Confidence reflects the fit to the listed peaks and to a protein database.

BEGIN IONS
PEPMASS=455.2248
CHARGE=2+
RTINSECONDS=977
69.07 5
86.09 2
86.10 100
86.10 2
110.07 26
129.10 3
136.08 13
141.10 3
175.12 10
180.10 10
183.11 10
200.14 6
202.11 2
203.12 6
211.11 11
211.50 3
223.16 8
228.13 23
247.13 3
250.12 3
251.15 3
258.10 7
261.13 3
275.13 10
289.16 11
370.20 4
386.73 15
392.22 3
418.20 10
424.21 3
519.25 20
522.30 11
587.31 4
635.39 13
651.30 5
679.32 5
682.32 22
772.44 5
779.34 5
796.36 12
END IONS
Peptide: INYTENR
How sure: 99%
PTMs: none
Formula: C38H60N12O14
Precursor mass error: -0.2 ppm
Explained intensity: 58%
Backbone bonds with an ion: 6 of 6
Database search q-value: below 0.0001
Neutral mass: 908.435 Da
Fragment matches: 175.12 -> y1, 289.16 -> y2, 418.20 -> y3, 519.25 -> y4, 682.32 -> y5, 796.36 -> y6, 228.13 -> b2, 779.34 -> y6-NH3, 211.11 -> b2-NH3, 200.14 -> a2, 86.10 -> immonium L/I, 136.08 -> immonium Y

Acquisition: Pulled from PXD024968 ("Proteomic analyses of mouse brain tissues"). The biological source of the sample is Mus musculus. The protease here was trypsin. The fragmentation method was HCD, and the measurements were made on Q Exactive HF.